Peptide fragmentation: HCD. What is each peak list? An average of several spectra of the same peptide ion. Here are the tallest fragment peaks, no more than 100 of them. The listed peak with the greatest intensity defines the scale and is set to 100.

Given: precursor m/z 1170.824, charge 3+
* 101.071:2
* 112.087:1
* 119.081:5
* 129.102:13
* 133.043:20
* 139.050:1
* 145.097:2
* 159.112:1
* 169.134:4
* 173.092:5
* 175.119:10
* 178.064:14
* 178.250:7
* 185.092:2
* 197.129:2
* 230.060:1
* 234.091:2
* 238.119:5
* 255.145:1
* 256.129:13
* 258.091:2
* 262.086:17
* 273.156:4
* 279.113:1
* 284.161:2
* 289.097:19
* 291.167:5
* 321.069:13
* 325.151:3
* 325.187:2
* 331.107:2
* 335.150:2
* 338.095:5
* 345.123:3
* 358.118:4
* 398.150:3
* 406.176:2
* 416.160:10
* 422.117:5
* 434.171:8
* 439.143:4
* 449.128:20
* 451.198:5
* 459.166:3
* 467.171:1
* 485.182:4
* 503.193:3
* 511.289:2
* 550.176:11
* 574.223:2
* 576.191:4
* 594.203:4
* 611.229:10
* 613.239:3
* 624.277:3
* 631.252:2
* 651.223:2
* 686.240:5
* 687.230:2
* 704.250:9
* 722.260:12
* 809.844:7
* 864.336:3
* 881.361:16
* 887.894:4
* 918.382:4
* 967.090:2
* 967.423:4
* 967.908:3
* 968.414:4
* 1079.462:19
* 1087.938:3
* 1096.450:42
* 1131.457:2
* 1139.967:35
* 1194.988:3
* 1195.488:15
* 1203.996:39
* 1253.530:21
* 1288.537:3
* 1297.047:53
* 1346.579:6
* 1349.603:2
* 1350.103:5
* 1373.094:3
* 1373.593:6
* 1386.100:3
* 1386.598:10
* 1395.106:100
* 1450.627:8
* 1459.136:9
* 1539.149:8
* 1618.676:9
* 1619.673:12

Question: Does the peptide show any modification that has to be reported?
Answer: Yep: carbamidomethylation on C4, carbamidomethylation on C5, carbamidomethylation on C14, carbamidomethylation on C15, carbamidomethylation on C19, carbamidomethylation on C25 and carbamidomethylation on C29.

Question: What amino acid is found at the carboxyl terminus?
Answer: R, that is, arginine.

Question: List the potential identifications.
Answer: ATTC[+57.0215]C[+57.0215]QPVSVQSPC[+57.0215]C[+57.0215]RPPC[+57.0215]GQPTPC[+57.0215]STTC[+57.0215]R
How sure: confident, 99%

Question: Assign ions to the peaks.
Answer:
ion	m/z
y1	175.119
y2	335.150
y5	624.277
y7	881.361
y9	1079.462
y14	1618.676
y14(2+)	809.844
y15(2+)	887.894
y16(2+)	967.908
y18(2+)	1096.450
y19(2+)	1139.967
y20(2+)	1203.996
y21(2+)	1253.530
y22(2+)	1297.047
y23(2+)	1346.579
y24(2+)	1395.106
y25(2+)	1459.136
y26(2+)	1539.149
b2	173.092
b4	434.171
b5	594.203
b6	722.260
b8	918.382
y7-17	864.336
y18-17(2+)	1087.938
y19-17(2+)	1131.457
y20-18(2+)	1194.988
y20-17(2+)	1195.488
y22-17(2+)	1288.537
y24-18(2+)	1386.100
y24-17(2+)	1386.598
y25-17(2+)	1450.627
b3-18	256.129
b4-18	416.160
b5-18	576.191
b6-18	704.250
a2	145.097
a4	406.176
internal-PV-28	169.134
internal-SP	185.092
internal-PV	197.129
internal-TC[+57.0215]-28	234.091
internal-PC[+57.0215]	258.091
internal-TC[+57.0215]	262.086
internal-PVS	284.161
internal-C[+57.0215]Q	289.097
internal-C[+57.0215]C[+57.0215]	321.069
internal-QPV	325.187
internal-SPC[+57.0215]	345.123
internal-TC[+57.0215]C[+57.0215]	422.117
internal-C[+57.0215]C[+57.0215]Q	449.128
internal-PVSVQ	511.289
internal-TC[+57.0215]C[+57.0215]Q	550.176
internal-PC[+57.0215]C[+57.0215]R	574.223
immonium Q	101.071
immonium R-17	112.087
immonium C(cam)	133.043
y16(2+) 13C	968.414
y14 13C	1619.673